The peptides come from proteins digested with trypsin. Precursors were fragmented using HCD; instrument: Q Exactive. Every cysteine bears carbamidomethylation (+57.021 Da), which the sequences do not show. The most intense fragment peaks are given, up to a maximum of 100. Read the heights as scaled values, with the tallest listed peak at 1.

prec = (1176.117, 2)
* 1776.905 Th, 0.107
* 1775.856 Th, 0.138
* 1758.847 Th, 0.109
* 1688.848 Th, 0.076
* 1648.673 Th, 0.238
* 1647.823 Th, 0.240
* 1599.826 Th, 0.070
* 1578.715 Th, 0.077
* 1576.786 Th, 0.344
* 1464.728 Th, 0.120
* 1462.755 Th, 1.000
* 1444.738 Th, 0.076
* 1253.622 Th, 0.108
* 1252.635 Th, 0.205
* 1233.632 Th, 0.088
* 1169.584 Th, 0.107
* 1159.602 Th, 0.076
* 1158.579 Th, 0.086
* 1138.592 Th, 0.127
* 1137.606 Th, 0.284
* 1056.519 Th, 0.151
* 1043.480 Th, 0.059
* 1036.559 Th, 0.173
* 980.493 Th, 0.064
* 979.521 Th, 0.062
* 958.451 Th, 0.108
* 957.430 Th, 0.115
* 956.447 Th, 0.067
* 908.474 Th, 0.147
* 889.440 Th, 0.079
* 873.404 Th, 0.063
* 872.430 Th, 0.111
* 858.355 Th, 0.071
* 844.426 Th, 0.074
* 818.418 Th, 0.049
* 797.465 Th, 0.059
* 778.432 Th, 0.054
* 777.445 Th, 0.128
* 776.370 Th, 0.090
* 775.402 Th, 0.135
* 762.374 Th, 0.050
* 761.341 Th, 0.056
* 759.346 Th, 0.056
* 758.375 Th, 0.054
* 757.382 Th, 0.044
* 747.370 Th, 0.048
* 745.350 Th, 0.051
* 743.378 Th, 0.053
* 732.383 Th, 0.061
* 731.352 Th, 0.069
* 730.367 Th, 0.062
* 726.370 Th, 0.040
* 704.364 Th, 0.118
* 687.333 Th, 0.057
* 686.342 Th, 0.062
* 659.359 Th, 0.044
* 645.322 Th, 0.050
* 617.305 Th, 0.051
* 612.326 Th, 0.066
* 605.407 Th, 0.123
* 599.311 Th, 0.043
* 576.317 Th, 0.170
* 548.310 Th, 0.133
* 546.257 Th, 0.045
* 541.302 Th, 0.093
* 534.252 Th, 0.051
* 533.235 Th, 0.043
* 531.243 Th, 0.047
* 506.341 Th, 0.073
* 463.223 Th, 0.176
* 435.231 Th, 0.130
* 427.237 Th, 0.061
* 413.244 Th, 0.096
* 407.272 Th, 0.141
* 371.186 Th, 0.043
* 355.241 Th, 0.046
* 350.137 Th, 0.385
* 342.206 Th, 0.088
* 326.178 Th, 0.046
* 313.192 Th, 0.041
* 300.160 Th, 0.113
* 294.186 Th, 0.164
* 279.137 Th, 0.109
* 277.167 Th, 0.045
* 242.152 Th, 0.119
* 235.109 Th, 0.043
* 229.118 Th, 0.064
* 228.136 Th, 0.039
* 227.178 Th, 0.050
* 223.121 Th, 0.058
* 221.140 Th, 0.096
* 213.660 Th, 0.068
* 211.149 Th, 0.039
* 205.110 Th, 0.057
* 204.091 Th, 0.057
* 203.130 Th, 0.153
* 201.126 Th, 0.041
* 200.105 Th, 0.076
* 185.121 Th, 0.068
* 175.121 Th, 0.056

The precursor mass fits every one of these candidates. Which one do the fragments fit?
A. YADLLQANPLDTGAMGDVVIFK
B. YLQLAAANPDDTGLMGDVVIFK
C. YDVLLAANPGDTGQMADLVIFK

Candidate A. The number of matched b and y ions is 19 for A, 6 for B and 3 for C.

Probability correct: 0.99
Peak labels:
y2: 294.186
y3: 407.272
y4: 506.341
y5: 605.407
y7: 777.445
y8: 908.474
y9: 979.521
y10: 1036.559
y11: 1137.606
y12: 1252.635
y14: 1462.755
y15: 1576.786
y16: 1647.823
b2: 235.109
b3: 350.137
b4: 463.223
b5: 576.317
b6: 704.364
b7: 775.402
b8: 889.440
y14-H2O: 1444.738
y17-NH3: 1758.847
b6-H2O: 686.342
b6-NH3: 687.333
b7-H2O: 757.382
b7-NH3: 758.375
b8-NH3: 872.430
a5: 548.310
int QA: 200.105
int DL-CO: 201.126
int LL: 227.178
int DL: 229.118
int LQ: 242.152
int ADL: 300.160
int LQA: 313.192
int DLL: 342.206
int ADLL: 413.244